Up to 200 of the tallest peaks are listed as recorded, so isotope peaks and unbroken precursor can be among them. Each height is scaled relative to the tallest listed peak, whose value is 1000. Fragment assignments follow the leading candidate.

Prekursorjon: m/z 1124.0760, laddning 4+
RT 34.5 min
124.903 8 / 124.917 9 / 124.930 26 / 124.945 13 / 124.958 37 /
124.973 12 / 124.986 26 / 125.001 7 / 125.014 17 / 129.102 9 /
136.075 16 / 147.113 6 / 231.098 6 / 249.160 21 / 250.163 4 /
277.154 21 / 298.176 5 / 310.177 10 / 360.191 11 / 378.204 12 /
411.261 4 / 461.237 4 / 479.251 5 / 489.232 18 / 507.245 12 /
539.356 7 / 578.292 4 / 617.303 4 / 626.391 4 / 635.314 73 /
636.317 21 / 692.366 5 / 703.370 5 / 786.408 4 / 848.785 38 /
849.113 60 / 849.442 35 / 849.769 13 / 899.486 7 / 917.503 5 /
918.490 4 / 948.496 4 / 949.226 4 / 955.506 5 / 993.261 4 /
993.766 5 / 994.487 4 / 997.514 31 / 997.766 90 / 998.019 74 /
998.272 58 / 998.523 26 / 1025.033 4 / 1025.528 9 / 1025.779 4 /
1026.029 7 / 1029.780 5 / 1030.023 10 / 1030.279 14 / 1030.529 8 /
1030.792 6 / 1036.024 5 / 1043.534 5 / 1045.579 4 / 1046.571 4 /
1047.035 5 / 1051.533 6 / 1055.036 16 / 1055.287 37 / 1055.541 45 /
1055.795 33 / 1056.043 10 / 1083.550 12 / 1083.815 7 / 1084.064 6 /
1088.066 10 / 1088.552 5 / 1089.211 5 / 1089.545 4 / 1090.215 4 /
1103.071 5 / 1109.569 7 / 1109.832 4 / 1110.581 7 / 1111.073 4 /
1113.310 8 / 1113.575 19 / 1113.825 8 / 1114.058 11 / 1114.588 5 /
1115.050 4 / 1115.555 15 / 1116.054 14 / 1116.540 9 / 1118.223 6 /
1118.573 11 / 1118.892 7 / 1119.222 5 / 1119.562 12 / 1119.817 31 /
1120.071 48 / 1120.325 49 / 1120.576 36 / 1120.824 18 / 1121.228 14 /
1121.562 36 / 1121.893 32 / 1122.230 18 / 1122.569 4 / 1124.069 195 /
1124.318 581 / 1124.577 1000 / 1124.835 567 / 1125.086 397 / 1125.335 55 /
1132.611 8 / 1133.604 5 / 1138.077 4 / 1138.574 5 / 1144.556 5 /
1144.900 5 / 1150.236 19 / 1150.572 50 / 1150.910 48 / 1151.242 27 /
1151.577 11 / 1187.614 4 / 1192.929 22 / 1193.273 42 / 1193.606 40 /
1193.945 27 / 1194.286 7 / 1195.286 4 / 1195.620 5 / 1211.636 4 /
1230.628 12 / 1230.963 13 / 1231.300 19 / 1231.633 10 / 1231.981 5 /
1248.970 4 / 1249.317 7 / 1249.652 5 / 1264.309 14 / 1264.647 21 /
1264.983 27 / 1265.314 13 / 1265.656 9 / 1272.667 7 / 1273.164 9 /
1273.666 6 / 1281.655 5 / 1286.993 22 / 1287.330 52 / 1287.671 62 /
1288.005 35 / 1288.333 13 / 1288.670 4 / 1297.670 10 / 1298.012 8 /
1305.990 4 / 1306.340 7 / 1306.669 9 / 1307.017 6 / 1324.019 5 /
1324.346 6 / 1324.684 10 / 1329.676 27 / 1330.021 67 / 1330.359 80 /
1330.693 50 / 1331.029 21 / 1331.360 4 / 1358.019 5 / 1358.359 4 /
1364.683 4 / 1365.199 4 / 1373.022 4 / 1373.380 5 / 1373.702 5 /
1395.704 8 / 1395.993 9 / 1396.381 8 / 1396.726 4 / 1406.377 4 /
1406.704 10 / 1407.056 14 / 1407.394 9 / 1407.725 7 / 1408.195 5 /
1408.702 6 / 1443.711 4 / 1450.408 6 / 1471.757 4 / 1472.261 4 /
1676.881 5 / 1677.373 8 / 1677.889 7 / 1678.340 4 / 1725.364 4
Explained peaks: [(147.113, "y1+"), (310.177, "y2+"), (578.292, "y5+"), (635.314, "y6+"), (1025.033, "y19++"), (1138.077, "y21++"), (1272.667, "y23++"), (848.785, "y23+++"), (1121.228, "y30+++"), (1150.236, "y31+++"), (1192.929, "y32+++"), (1230.628, "y33+++"), (1264.309, "y34+++"), (1329.676, "y36+++"), (1029.780, "y37++++"), (1406.377, "y38+++"), (1055.036, "y38++++"), (277.154, "b2+"), (378.204, "b3+"), (507.245, "b4+"), (703.370, "b6+"), (917.503, "b8+"), (1045.579, "b9+"), (1132.611, "b10+"), (1286.993, "b34+++"), (1305.990, "b35+++"), (129.102, "y1-H2O+"), (360.191, "b3-H2O+"), (489.232, "b4-H2O+"), (786.408, "b7-H2O+"), (899.486, "b8-H2O+"), (249.160, "a2+"), (479.251, "a4+"), (1119.562, "p-H2O++++"), (1119.817, "p-NH3++++"), (1124.069, "p++++"), (298.176, "int. PVT"), (411.261, "int. PVTL"), (539.356, "int. PVTLK"), (626.391, "int. PVTLKS"), (136.075, "Imm-Y"), (250.163, "a2+ iso1"), (636.317, "y6+ iso1"), (849.113, "y23+++ iso1"), (849.442, "y23+++ iso2"), (849.769, "y23+++ iso3"), (1025.528, "y19++ iso1"), (1026.029, "y19++ iso2"), (1030.023, "y37++++ iso1"), (1030.279, "y37++++ iso2"), (1030.529, "y37++++ iso3"), (1055.287, "y38++++ iso1"), (1055.541, "y38++++ iso2"), (1055.795, "y38++++ iso3"), (1120.071, "p-NH3++++ iso1"), (1120.325, "p-NH3++++ iso2"), (1120.576, "p-NH3++++ iso3"), (1121.562, "y30+++ iso1"), (1121.893, "y30+++ iso2"), (1122.230, "y30+++ iso3"), (1124.318, "p++++ iso1"), (1124.577, "p++++ iso2"), (1124.835, "p++++ iso3"), (1138.574, "y21++ iso1"), (1150.572, "y31+++ iso1"), (1150.910, "y31+++ iso2"), (1151.242, "y31+++ iso3"), (1193.273, "y32+++ iso1"), (1193.606, "y32+++ iso2"), (1193.945, "y32+++ iso3"), (1230.963, "y33+++ iso1"), (1231.300, "y33+++ iso2"), (1231.633, "y33+++ iso3"), (1264.647, "y34+++ iso1"), (1264.983, "y34+++ iso2"), (1265.314, "y34+++ iso3"), (1273.164, "y23++ iso1"), (1273.666, "y23++ iso2"), (1287.330, "b34+++ iso1"), (1287.671, "b34+++ iso2"), (1288.005, "b34+++ iso3"), (1330.021, "y36+++ iso1"), (1330.359, "y36+++ iso2"), (1330.693, "y36+++ iso3"), (1406.704, "y38+++ iso1")]
Call: YLTEPVTLKSPHFTGYDLRPELTPTRVNVSSMLDGPGNYK
Conf.: 90%
PTMs: none | Molecular formula: C202H314N52O62S | Calculated monoisotopic mass: 4492.2737 Da | Bonds covered: 15 of 39 | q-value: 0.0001 | Protein's organism: Akkermansia muciniphila | Order not fixed by the main ion series: Y1-L2, P5-V6, P11-D17, L18-R19, P20-E21, L22-D34, P36-N38

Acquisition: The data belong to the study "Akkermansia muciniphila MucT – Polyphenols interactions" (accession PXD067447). The sample was taken from Akkermansia muciniphila ATCC BAA-835. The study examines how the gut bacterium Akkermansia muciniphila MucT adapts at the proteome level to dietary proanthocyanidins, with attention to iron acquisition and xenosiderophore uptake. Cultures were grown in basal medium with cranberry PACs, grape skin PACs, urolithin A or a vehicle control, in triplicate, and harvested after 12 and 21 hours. Experimental condition: strain: MucT (ATCC BAA-835); material: cells; medium: basal medium; treatment: vehicle control; time: 21 h. Digestion protease: trypsin. For these measurements the instrument was Orbitrap Exploris 480 and fragmentation was done by HCD.